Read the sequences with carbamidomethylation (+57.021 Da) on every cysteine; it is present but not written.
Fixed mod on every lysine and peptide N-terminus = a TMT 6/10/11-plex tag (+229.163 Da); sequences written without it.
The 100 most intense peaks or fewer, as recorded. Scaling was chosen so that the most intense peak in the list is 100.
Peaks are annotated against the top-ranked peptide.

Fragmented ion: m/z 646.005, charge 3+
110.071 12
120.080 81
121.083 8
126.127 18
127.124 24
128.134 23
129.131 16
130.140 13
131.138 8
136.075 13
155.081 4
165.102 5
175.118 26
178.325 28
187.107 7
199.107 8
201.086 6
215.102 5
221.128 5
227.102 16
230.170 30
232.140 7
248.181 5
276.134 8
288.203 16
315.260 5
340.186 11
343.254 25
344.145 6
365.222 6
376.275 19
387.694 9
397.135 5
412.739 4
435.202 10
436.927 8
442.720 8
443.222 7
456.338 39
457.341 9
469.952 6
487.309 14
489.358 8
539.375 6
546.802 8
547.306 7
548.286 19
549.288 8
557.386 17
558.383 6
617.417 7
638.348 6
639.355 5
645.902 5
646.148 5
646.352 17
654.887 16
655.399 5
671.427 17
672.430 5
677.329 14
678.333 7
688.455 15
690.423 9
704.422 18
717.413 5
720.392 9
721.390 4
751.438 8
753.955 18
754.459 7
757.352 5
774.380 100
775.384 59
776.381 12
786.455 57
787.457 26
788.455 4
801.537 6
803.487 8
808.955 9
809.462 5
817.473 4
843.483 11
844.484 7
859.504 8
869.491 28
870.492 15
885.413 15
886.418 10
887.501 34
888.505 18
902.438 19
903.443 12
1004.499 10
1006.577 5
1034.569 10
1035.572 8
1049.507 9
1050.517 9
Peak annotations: 120.08 imm F, 121.08 imm F M+1, 126.13 tag reporter, 127.12 tag reporter, 128.13 tag reporter, 129.13 tag reporter, 130.14 tag reporter, 131.14 tag reporter, 175.12 y1, 199.11 internal-PE-CO, 227.10 internal-PE, 230.17 tag ion, 276.13 internal-FQ, 315.26 a1, 340.19 internal-PEI, 343.25 b1, 387.69 y6^2, 435.20 y3, 442.72 y7-H2O^2, 443.22 y7-H2O^2 M+1, 456.34 b2, 457.34 b2 M+1, 539.38 b3-H2O, 548.29 y4, 549.29 y4 M+1, 557.39 b3, 671.43 b4, 672.43 b4 M+1, 677.33 y5, 678.33 y5 M+1, 757.35 y6-NH3, 774.38 y6, 775.38 y6 M+1, 776.38 y6 M+2, 786.46 b5, 787.46 b5 M+1, 788.46 b5 M+2, 859.50 a6, 869.49 b6-H2O, 870.49 b6-H2O M+1, 885.41 y7-NH3, 886.42 y7-NH3 M+1, 887.50 b6, 888.51 b6 M+1, 902.44 y7, 903.44 y7 M+1, 1006.58 a7, 1034.57 b7, 1035.57 b7 M+1, 1049.51 y8, 1050.52 y8 M+1
Peptide candidates:
1) LITNDTFQPEIMER, 0.99
Mods: only the fixed ones
Cleavages seen: 12 of 13
Taxon: Homo sapiens
Observed mass: 1934.993 Da

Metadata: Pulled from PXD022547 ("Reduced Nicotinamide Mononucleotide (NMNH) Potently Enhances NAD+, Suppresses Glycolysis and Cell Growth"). The sample was sourced from Homo sapiens. Sample conditions: material: cultured cells. Proteolysis: trypsin. How were the spectra acquired? On Orbitrap Fusion Lumos, using HCD.